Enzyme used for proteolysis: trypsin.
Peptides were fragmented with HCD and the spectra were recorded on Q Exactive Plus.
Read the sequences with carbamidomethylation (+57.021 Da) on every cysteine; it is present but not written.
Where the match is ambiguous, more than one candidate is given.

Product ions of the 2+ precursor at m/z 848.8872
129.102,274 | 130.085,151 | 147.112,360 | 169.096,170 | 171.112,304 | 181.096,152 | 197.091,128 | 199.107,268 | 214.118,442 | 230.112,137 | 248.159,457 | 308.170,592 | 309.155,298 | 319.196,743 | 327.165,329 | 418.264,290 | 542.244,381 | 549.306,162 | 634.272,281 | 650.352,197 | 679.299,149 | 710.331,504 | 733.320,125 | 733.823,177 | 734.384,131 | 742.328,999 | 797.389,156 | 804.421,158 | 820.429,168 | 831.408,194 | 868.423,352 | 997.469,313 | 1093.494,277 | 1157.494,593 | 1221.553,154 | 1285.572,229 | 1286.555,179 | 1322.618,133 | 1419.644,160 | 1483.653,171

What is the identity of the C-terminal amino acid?
That is lysine (K).

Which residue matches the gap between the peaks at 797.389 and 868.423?
gap=71.034; residue=alanine (A); residue mass=71.037

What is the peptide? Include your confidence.
VNPTQCEAM(ox)TMVATK, high

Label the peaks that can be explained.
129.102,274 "y1-H2O" | 130.085,151 "y1-NH3" | 147.112,360 "y1" | 169.096,170 "?" | 171.112,304 "internal VA" | 181.096,152 "internal PT-H2O" | 197.091,128 "b2-NH3" | 199.107,268 "internal PT" | 214.118,442 "b2" | 230.112,137 "internal TQ" | 248.159,457 "y2" | 308.170,592 "?" | 309.155,298 "internal PTQ-H2O" | 319.196,743 "y3" | 327.165,329 "internal PTQ" | 418.264,290 "y4" | 542.244,381 "?" | 549.306,162 "y5" | 634.272,281 "y11-H2O++" | 650.352,197 "y6" | 679.299,149 "?" | 710.331,504 "y13-CH4SO++" | 733.320,125 "y13-H2O++" | 733.823,177 "y13-NH3++" | 734.384,131 "?" | 742.328,999 "y13++" | 797.389,156 "y7" | 804.421,158 "y8-CH4SO" | 820.429,168 "?" | 831.408,194 "?" | 868.423,352 "y8" | 997.469,313 "y9" | 1093.494,277 "y10-CH4SO" | 1157.494,593 "y10" | 1221.553,154 "y11-CH4SO" | 1285.572,229 "?" | 1286.555,179 "?" | 1322.618,133 "?" | 1419.644,160 "?" | 1483.653,171 "y13"